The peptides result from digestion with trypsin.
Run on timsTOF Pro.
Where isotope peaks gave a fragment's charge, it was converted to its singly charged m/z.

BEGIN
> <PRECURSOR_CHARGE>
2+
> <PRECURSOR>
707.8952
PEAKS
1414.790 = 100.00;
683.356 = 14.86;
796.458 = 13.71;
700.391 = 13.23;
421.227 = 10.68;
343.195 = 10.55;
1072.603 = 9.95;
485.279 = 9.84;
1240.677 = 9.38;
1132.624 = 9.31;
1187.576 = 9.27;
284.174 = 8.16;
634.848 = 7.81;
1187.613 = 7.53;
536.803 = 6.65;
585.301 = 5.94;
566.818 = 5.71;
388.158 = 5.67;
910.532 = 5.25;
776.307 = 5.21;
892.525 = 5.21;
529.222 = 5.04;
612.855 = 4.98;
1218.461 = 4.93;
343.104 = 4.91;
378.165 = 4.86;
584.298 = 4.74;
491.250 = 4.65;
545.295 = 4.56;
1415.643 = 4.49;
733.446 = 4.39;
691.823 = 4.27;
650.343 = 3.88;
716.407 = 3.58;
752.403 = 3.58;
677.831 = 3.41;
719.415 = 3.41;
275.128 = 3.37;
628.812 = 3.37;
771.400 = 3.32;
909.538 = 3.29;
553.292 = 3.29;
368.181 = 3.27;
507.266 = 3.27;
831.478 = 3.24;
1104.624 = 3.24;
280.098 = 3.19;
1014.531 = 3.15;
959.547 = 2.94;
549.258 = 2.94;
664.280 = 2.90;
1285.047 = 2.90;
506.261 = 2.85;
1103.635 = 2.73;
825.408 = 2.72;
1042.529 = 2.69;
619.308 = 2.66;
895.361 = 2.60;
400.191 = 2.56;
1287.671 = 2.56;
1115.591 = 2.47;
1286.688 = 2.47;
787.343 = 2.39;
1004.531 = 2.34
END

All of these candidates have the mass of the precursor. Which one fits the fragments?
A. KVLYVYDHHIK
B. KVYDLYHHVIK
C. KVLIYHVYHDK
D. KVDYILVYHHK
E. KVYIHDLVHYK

KVDYILVYHHK, option D. Per candidate, the matched b and y ions number 3 for A, 6 for B, 3 for C, 13 for D and 3 for E.

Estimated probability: 99%
Ion assignments: 284.174 y2 | 343.195 b3 | 378.165 int VDY | 421.227 y3 | 491.250 int VDYI | 506.261 b4 | 536.803 y8++ | 584.298 y4 | 585.301 y9-H2O++ | 634.848 b10++ | 683.356 y5 | 796.458 y6 | 909.538 y7 | 1072.603 y8 | 1187.613 y9 | 1286.688 y10 | 1414.790 precursor